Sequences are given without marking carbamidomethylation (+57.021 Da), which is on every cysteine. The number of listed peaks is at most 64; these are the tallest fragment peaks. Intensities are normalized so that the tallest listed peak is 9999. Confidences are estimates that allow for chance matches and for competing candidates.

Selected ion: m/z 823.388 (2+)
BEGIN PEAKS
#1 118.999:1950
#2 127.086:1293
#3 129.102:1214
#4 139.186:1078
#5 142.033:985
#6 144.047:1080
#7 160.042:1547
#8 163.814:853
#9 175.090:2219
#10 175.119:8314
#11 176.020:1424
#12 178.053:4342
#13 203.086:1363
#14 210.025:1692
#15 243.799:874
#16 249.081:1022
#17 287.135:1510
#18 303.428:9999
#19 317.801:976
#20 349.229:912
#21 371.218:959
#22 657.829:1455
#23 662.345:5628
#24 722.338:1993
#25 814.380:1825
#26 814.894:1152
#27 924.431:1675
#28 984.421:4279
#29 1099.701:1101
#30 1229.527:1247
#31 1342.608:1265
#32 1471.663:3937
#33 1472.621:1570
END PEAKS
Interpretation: AMEAYRFDSSALER (99%)
PTMs: none
Chemical formula: C70H108N20O24S
Calculated mass: 1644.7566 Da
Matched intensity: 50%
Cleavages seen: 7 of 13
Protein match: AAA+ ATPase domain-containing protein (Dvir\GJ23507, B4LWT4)
Position in protein: 46-59
Taxon: Drosophila virilis
Neutral mass: 1644.761 Da
Residues the ladder does not order: A1-M2, A4-R6, F7-D8, S9-A11
Fragment ions:
* 175.090 = a2
* 175.119 = y1
* 203.086 = b2
* 287.135 = y2-NH3
* 657.829 = y11(2+)
* 662.345 = y6
* 722.338 = b6
* 814.380 = parent-H2O(2+)
* 924.431 = y8
* 984.421 = b8
* 1229.527 = b11
* 1342.608 = b12
* 1471.663 = b13

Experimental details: The sample analysed here came from Drosophila virilis. FLAG pull-down; on-bead trypsin digestion, reduction, alkylation, desalting; Ultimate 3000 nanoLC, 15 cm ReproSil C18-AQ column, 50-min acetonitrile gradient; Q Exactive HF, data-dependent top-10 acquisition, label-free. The sample: treatment: FLAG pull-down of MSL2vir-FLAG; extract: anti-FLAG affinity purification, on-bead tryptic digest. Proteins were subjected to digestion with trypsin. The instrument in this experiment was Q Exactive HF; ions were fragmented by HCD.